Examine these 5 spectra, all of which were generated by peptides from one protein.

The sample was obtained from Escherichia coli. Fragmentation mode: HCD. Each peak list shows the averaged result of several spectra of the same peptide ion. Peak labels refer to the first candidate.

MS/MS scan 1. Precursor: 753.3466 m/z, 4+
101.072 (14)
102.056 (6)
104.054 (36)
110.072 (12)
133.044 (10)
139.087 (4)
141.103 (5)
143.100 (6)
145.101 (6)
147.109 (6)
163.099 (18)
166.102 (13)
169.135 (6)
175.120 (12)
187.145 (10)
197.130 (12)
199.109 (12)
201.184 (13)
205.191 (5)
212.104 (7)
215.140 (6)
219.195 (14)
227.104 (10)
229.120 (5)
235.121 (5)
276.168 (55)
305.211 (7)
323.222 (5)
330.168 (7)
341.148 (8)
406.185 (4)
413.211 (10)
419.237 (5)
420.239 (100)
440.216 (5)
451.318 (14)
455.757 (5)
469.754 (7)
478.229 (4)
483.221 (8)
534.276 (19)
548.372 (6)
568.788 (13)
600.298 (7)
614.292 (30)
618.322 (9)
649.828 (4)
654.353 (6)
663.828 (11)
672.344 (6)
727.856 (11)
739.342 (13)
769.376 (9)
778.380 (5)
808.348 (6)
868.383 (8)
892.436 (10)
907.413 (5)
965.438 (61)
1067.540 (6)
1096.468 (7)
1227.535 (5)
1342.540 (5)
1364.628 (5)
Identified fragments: 101.072 [imm. Q], 102.056 [imm. E], 104.054 [imm. M], 110.072 [imm. H], 133.044 [imm. C(cam)], 175.120 [y1], 187.145 [int TL-CO], 197.130 [int TL-H2O], 199.109 [int PE-CO], 215.140 [int TL], 227.104 [int PE], 229.120 [int LD], 235.121 [int PH], 276.168 [y2], 305.211 [whole tag], 330.168 [int TLD], 341.148 [int PEN], 406.185 [int PHGN], 413.211 [b5++], 420.239 [b1], 469.754 [b6++], 478.229 [y4], 483.221 [y8++], 534.276 [b7++], 614.292 [b8++], 654.353 [b3], 663.828 [b9++], 727.856 [b10++], 739.342 [y6], 769.376 [b11-H2O++], 778.380 [b11++], 868.383 [y7], 892.436 [b13++], 965.438 [y8], 1067.540 [b7], 1096.468 [y9], 1342.540 [y11]
Possible sequences:
1) [+304.2054]-DPHGNIEC[+57.0215]VQTLDMMPENFSDTR [firm, 99%]

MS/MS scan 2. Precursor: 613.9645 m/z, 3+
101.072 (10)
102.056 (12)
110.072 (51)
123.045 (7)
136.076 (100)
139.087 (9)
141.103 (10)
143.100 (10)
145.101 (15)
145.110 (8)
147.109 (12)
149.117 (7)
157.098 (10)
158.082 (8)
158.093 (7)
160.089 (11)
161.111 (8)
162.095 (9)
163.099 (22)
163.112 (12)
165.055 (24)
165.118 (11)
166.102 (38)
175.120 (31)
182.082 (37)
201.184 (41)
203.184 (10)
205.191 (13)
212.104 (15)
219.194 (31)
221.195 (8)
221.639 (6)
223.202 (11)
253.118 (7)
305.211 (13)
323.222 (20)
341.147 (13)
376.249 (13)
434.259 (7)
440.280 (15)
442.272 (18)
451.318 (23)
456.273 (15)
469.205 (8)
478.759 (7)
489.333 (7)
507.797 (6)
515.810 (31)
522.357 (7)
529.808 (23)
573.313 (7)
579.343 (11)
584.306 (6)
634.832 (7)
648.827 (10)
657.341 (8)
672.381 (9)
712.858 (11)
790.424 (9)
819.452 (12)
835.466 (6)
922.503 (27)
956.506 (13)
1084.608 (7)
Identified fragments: 101.072 [imm. Q], 102.056 [imm. E], 110.072 [imm. H], 136.076 [imm. Y], 182.082 [y1], 221.639 [b1++], 253.118 [y2], 305.211 [whole tag], 341.147 [int PNE], 442.272 [b1], 469.205 [int PNEQ], 478.759 [b5++], 573.313 [b2], 584.306 [b7++], 648.827 [b8++], 672.381 [b3], 712.858 [b9++], 819.452 [b4], 956.506 [b5]
Possible sequences:
1) [+304.2054]-HMVFHPNEQYAY [firm, 99%]

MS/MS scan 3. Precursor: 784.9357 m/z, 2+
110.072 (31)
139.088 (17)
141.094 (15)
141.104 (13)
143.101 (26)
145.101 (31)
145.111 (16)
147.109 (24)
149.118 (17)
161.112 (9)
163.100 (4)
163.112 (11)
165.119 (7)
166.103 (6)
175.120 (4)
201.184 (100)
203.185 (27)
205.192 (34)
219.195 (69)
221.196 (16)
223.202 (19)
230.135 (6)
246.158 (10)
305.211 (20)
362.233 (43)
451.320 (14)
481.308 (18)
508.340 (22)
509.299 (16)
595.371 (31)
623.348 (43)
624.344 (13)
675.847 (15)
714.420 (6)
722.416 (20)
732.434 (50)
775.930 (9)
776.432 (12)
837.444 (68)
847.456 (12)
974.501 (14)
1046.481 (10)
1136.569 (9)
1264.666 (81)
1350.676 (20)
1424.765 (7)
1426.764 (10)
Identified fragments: 110.072 [imm. H], 305.211 [whole tag], 362.233 [b1], 451.320 [y1], 481.308 [a2], 508.340 [y2], 509.299 [b2], 595.371 [y3], 623.348 [b3], 624.344 [b3 isotope], 714.420 [y4-H2O], 722.416 [b4], 732.434 [y4], 775.930 [precursor-H2O++], 776.432 [precursor-NH3++], 837.444 [b5], 847.456 [y5], 974.501 [b6]
Possible sequences:
1) [+304.2054]-GFNVDHSGK[+304.2054] [firm, 99%]

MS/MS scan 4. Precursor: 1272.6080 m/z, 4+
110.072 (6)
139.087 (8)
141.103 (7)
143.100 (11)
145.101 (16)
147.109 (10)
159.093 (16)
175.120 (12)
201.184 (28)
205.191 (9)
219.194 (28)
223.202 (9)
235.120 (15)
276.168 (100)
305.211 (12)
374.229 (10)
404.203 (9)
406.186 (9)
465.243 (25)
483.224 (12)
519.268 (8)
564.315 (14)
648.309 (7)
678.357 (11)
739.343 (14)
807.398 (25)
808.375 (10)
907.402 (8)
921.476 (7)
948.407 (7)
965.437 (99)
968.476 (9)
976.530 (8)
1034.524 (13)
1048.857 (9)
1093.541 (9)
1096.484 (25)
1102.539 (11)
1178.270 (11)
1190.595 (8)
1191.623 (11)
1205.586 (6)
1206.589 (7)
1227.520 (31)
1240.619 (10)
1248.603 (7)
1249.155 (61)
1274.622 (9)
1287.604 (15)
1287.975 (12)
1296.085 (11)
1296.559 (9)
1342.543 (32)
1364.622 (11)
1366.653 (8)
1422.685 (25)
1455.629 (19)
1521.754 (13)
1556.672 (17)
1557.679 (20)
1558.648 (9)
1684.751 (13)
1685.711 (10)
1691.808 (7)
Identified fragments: 110.072 [imm. H], 159.093 [imm. W], 175.120 [y1], 235.120 [int PH], 276.168 [y2], 305.211 [whole tag], 406.186 [int PHGN], 465.243 [b1], 483.224 [y8++], 519.268 [int PHGNI], 564.315 [b2], 648.309 [int PHGNIE], 678.357 [b3], 739.343 [y6], 807.398 [b4], 948.407 [y8-NH3], 965.437 [y8], 1034.524 [b6], 1048.857 [b22+++], 1096.484 [y9], 1190.595 [b8-H2O], 1191.623 [b15++], 1227.520 [y10], 1240.619 [b16-NH3++], 1249.155 [b16++], 1296.085 [y22++], 1342.543 [y11], 1422.685 [b10], 1455.629 [y12], 1521.754 [b11], 1556.672 [y13], 1557.679 [y13 isotope], 1684.751 [y14]
Possible sequences:
1) [+304.2054]-C[+57.0215]VNELNSSVDVWELK[+304.2054]DPHGNIEC[+57.0215]VQTLDMMPENFSDTR [firm, 99%]

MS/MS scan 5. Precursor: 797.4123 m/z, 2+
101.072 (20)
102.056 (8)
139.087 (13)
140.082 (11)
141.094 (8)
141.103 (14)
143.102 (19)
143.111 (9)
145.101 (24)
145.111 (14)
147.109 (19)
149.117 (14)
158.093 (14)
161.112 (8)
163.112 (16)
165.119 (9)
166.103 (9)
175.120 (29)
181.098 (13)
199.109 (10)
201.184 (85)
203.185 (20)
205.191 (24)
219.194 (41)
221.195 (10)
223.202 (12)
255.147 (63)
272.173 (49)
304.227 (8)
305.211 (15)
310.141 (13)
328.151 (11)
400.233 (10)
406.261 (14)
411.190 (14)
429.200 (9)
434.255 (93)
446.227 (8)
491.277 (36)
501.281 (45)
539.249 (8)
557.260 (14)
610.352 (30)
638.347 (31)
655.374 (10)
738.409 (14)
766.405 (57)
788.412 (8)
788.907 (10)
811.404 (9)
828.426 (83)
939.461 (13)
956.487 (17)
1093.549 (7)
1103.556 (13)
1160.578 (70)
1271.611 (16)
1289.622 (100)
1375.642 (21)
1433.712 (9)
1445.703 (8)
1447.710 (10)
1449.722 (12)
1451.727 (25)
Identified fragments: 101.072 [imm. Q], 102.056 [imm. E], 158.093 [y1-NH3], 175.120 [y1], 181.098 [int PT-H2O], 199.109 [int PT], 255.147 [y2-NH3], 272.173 [y2], 305.211 [whole tag], 310.141 [int PTE-H2O], 328.151 [int PTE], 400.233 [y3], 406.261 [a1], 429.200 [int PTET], 434.255 [b1], 491.277 [b2], 501.281 [y4], 557.260 [int PTETQ], 610.352 [a3], 638.347 [b3], 738.409 [a4], 766.405 [b4], 788.412 [precursor-H2O++], 788.907 [precursor-NH3++], 811.404 [y7-NH3], 828.426 [y7], 939.461 [y8-NH3], 956.487 [y8], 1093.549 [b7], 1103.556 [y9], 1160.578 [y10]
Possible sequences:
1) [+304.2054]-EGFQPTETQPR [firm, 99%]

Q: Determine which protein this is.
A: 6-phosphogluconolactonase (pgl, P52697).

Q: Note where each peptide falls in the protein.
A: HMVFHPNEQYAY (180-191), CVNELNSSVDVWELKDPHGNIECVQTLDMMPENFSDTR (192-229), DPHGNIECVQTLDMMPENFSDTR (207-229), EGFQPTETQPR (268-278), GFNVDHSGK (279-287).

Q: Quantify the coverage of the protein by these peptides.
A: 70 of 331 residues, which is 21%.